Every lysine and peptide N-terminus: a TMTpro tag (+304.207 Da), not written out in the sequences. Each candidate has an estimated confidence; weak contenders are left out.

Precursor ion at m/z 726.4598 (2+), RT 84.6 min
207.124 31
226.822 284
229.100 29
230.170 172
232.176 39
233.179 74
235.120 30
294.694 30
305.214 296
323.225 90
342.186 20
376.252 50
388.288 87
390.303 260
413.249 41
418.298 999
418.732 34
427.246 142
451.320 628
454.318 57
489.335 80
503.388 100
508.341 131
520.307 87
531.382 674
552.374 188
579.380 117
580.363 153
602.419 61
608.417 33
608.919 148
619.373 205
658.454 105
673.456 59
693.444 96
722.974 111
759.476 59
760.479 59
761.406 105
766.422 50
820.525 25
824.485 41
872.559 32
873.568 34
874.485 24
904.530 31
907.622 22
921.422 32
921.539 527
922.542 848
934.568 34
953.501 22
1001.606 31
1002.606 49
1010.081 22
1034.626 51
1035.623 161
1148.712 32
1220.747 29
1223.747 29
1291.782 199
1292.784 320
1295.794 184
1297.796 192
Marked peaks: y1+ +K = 451.320, y2+ +E = 580.363, y3+ +L = 693.444, y4+ +M = 824.485, y5+ +P = 921.539, y6+ +I = 1034.626, b1+ +L = 418.298, b2+ +I = 531.382, b4+ +PM = 759.476, b5+ +L = 872.559, b6+ +E = 1001.606, a1+ = 390.303, a2+ = 503.388, int. PM = 229.100, int. IPM = 342.186, cleaved tag = 305.214, b5+ iso1 = 873.568
Leading candidate: LIPMLEK - very high
PTMs: only the fixed ones
Elemental formula: C55[13C]14H120N10[15N]4O16S
Precursor error: -1.9 ppm
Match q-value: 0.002
From protein: Fumarate hydratase class II (fumC, Q6MNE0)
Location: 162-168
Measured neutral mass: 1450.905 Da
Residues whose order the peaks leave open: none

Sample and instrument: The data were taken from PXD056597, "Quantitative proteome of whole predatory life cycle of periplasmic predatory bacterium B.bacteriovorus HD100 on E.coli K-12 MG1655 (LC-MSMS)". The sample comes from Bdellovibrio bacteriovorus HD100. Sample details: strain: HD100 and K-12 MG1655; material: cell pellet; genotype: wild type; medium: Ca/HEPES buffer. Protease: trypsin. MS instrument: Orbitrap Fusion Lumos.